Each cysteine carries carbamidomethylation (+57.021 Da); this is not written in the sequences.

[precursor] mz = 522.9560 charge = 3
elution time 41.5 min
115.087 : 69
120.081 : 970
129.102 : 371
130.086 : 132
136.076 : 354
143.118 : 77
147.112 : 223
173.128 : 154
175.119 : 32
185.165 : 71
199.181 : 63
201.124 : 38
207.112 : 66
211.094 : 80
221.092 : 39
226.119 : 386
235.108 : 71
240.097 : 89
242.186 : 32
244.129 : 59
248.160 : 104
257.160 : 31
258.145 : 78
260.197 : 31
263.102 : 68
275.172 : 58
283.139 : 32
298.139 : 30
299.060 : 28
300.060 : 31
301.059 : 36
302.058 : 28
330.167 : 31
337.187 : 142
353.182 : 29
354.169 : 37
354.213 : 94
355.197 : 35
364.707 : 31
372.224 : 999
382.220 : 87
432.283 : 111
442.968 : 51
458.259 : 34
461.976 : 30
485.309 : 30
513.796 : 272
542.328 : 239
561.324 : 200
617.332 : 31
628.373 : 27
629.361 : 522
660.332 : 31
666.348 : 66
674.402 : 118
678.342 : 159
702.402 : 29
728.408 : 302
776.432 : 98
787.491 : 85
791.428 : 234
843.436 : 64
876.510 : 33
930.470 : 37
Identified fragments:
* 147.112 = y1 +K
* 275.172 = y2 +Q
* 372.224 = y3 +P
* 485.309 = y4 +L
* 542.328 = y5 +G
* 629.361 = y6 +S
* 776.432 = y7 +F
* 702.402 = y13 2+
* 221.092 = b2 +YG
* 678.342 = b6
* 791.428 = b7 +L
* 129.102 = y1-H2O
* 130.086 = y1-NH3
* 257.160 = y2-H2O
* 258.145 = y2-NH3
* 354.213 = y3-H2O
* 355.197 = y3-NH3
* 660.332 = b6-H2O
* 207.112 = FS-CO internal
* 226.119 = PQ internal
* 235.108 = FS internal
* 242.186 = LK internal
* 330.167 = SEL internal
* 458.259 = LKSE internal
* 120.081 = imm. F
* 136.076 = imm. Y
Likeliest peptide: YGLKSELFSGLPQK
Estimated probability: 0.99
Mods: none; Calculated monoisotopic mass: 1565.8453 Da; Precursor error: +0.5 ppm; Share of listed intensity explained: 65%; Backbone bonds with an ion: 10 of 13; Source protein: Probable arginine--tRNA ligase, mitochondrial (RARS2, Q5T160); Neutral mass: 1565.846 Da

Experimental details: The sample is from Homo sapiens. Proteins were digested with trypsin. Fragmentation was carried out by HCD.